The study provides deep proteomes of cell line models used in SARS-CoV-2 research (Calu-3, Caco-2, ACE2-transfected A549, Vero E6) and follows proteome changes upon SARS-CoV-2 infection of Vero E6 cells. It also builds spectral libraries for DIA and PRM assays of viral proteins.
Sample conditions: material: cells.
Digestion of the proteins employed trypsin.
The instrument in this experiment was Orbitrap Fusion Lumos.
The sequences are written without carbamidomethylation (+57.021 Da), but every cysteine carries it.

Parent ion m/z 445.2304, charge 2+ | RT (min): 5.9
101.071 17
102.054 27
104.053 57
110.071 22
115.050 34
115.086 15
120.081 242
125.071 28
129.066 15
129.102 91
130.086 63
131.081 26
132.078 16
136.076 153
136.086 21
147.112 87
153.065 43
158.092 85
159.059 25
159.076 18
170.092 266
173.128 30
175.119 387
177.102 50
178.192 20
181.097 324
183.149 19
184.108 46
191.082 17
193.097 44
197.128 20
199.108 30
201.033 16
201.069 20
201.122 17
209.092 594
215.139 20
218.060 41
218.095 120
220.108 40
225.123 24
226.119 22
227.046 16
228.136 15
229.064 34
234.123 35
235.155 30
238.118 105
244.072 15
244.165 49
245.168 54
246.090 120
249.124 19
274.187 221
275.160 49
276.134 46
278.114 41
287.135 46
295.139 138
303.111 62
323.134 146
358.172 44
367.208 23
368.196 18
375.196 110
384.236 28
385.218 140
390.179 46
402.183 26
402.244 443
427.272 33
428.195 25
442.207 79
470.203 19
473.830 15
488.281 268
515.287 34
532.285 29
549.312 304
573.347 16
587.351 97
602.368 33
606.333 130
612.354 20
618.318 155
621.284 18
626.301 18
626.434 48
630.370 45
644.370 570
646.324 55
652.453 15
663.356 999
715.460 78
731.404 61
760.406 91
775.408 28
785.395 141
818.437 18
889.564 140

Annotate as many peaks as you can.
175.119,y1 +R
375.196,y3 +AE
488.281,y4 +I
587.351,y5 +V
644.370,y6 +G
775.408,y7 +M
246.090,b2 +NM
303.111,b3 +G
402.183,b4 +V
158.092,y1-NH3
287.135,y2-NH3
358.172,y3-NH3
229.064,b2-NH3
218.095,a2
102.054,imm. E
104.053,imm. M

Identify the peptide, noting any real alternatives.
NMGVIAER (very strong)

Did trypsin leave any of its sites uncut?
None present.

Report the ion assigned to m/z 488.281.
The peak at m/z 488.281 is assigned to y4, which represents the last 4 residues (IAER), charge 1+.

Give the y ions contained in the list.
y1, y3, y4, y5, y6 and y7.

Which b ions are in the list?
b2, b3 and b4.